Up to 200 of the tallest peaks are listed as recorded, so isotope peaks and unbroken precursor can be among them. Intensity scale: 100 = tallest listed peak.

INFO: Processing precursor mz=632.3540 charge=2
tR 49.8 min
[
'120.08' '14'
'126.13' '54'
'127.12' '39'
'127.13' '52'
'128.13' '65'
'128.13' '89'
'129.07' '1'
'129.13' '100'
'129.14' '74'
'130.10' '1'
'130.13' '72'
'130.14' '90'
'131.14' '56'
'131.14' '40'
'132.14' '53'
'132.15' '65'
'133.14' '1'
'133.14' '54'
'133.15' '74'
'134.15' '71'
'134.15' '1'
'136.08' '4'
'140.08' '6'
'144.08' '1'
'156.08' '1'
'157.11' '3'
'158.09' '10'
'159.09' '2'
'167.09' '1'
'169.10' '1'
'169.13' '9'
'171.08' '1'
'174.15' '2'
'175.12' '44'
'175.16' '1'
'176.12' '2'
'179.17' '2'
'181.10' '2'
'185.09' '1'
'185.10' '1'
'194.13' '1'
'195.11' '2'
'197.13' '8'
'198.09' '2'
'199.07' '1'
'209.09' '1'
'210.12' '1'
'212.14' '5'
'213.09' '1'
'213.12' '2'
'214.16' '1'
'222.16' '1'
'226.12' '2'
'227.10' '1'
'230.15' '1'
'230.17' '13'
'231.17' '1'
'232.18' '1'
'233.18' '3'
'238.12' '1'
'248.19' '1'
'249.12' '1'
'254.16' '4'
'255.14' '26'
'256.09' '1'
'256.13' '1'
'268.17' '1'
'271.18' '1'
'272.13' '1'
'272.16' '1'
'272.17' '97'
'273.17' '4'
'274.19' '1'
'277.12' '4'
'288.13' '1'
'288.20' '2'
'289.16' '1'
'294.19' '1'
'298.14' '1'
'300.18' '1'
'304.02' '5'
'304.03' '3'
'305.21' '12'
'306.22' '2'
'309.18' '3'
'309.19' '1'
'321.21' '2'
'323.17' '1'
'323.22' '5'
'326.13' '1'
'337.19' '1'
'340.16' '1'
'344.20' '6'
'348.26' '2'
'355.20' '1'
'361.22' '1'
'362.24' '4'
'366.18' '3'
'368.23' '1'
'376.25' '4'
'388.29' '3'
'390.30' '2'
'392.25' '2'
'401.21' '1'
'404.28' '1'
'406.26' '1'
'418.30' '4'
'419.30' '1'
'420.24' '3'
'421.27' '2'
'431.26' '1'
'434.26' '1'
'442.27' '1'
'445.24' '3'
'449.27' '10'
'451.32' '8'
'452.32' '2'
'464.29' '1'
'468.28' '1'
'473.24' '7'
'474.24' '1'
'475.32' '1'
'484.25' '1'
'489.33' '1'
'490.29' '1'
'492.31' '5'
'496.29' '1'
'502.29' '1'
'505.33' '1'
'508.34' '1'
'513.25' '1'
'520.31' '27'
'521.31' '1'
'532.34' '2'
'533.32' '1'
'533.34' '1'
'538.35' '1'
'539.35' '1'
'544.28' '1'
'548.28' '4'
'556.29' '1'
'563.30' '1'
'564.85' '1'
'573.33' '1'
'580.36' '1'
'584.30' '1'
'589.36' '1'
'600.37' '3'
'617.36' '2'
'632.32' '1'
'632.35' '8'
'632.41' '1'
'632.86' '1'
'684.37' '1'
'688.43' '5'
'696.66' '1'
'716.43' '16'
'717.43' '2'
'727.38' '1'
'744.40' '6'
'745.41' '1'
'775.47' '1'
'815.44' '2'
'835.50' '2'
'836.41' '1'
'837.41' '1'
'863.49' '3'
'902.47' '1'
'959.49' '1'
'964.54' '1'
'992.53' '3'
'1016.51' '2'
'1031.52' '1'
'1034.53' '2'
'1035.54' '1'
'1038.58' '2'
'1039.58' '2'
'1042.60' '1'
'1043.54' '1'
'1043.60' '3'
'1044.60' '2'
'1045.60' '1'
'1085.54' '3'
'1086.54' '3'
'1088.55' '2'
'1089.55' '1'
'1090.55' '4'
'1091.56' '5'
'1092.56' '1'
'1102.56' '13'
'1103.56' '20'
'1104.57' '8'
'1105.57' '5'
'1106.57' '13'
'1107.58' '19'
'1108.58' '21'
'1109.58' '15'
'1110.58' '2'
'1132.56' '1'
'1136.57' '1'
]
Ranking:
1. (tmtpro)-GSAPVFEPR: very strong, 99%
Modified residues: a TMTpro tag on the N-terminus
Precursor error: -0.7 ppm
Intensity explained: 81%
Backbone bonds with an ion: 8 of 8
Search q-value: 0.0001
Residues whose order the peaks leave open: none
What each peak is:
reporter: 129.13
y2: 272.17
reporter: 130.14
reporter: 128.13
reporter: 133.15
reporter: 129.14
reporter: 130.13
reporter: 134.15
reporter: 128.13
reporter: 132.15
reporter: 131.14
reporter: 133.14
reporter: 126.13
reporter: 132.14
reporter: 127.13
y1: 175.12
reporter: 131.14
reporter: 127.12
b3: 520.31
y2-NH3: 255.14
b5: 716.43
Imm-F: 120.08
tag ion: 305.21
y1-NH3: 158.09
b2: 449.27
PV-CO internal: 169.13
PV internal: 197.13
prec^2+: 632.35
PVFE internal: 473.24
y6: 744.40
PVF internal: 344.20
a5: 688.43
a3: 492.31
y2-H2O: 254.16
b1: 362.24
y2 M+1: 273.17
FE internal: 277.12
y4: 548.28
b6: 863.49
b7: 992.53
y1-H2O: 157.11
a2: 421.27
b5 M+1: 717.43
b4: 617.36
y1 M+1: 176.12
a6: 835.50
y7: 815.44
tag ion M+1: 306.22
y3: 401.21
b3 M+1: 521.31
FE-CO internal: 249.12
AP internal: 169.10
SAP-H2O internal: 238.12
EP-H2O internal: 209.09
APV internal: 268.17
y6 M+1: 745.41
b3-H2O: 502.29
y6-NH3: 727.38
b2-H2O: 431.26
y8: 902.47
reporter: 134.15
reporter: 133.14
a7: 964.54
SAPV internal: 355.20
SAP internal: 256.13
prec^2+ M+1: 632.86
a4: 589.36
EP internal: 227.10
PVFE internal M+1: 474.24

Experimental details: Sample from Rattus norvegicus. Sample conditions: strain: Wistar (RjHan:WI), male; material: liver; fraction: 2. Digestion: trypsin. Tandem mass spectra were obtained on Q Exactive HF by means of HCD fragmentation.